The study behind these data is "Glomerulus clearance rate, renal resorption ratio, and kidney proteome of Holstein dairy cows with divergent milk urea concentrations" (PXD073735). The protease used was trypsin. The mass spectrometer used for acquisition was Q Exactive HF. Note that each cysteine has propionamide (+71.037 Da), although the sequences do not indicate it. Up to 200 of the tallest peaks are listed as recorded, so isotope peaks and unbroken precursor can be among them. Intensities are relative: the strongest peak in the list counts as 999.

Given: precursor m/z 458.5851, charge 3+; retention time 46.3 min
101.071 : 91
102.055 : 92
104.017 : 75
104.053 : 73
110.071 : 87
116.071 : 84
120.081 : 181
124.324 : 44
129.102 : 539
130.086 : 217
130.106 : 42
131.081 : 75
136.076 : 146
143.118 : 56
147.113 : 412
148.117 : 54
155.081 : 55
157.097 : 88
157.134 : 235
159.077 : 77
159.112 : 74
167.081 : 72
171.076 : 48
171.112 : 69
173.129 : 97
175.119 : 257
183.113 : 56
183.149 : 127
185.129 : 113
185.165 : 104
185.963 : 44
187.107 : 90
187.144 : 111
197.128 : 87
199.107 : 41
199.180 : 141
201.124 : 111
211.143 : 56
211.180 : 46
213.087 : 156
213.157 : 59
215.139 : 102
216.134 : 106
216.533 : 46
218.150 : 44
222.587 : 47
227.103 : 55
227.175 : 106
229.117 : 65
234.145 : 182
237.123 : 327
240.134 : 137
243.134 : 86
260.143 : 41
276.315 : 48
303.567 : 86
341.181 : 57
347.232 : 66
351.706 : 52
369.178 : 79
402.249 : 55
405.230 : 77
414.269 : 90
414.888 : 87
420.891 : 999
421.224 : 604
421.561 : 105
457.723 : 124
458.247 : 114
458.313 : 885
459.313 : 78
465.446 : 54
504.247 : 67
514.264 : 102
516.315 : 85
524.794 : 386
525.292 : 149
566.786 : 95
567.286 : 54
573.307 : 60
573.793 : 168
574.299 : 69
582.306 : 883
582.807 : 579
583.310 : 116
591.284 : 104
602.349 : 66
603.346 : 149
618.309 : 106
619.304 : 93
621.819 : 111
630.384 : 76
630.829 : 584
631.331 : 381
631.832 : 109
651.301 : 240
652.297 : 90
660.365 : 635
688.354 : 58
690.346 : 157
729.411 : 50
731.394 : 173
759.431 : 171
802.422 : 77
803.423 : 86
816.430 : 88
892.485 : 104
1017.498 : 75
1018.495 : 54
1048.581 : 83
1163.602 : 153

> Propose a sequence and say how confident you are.
IPN(+0.98)GVYRPELSK - near certain

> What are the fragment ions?
imm. E = 102.06; y1-H2O = 129.10; y1-NH3 = 130.09; y1-H2O 13C = 130.11; imm. Y = 136.08; y1 = 147.11; y1 13C = 148.12; a2 = 183.15; b2 = 211.14; y2-H2O = 216.13; y2 = 234.15; y3 = 347.23; int. PN(+0.98)GV = 369.18; y11 3+ = 420.89; y11 3+ 13C = 421.22; y11 3+ 13C2 = 421.56; b9 2+ = 514.26; y9 2+ = 524.79; y9 2+ 13C = 525.29; y10-H2O 2+ = 573.31; y10-NH3 2+ = 573.79; y10-NH3 2+ 13C = 574.30; y10 2+ = 582.31; y10 2+ 13C = 582.81; y10 2+ 13C2 = 583.31; y11-H2O 2+ = 621.82; y11 2+ = 630.83; y11 2+ 13C = 631.33; y11 2+ 13C2 = 631.83; y7 = 892.49; y9 = 1048.58; y10 = 1163.60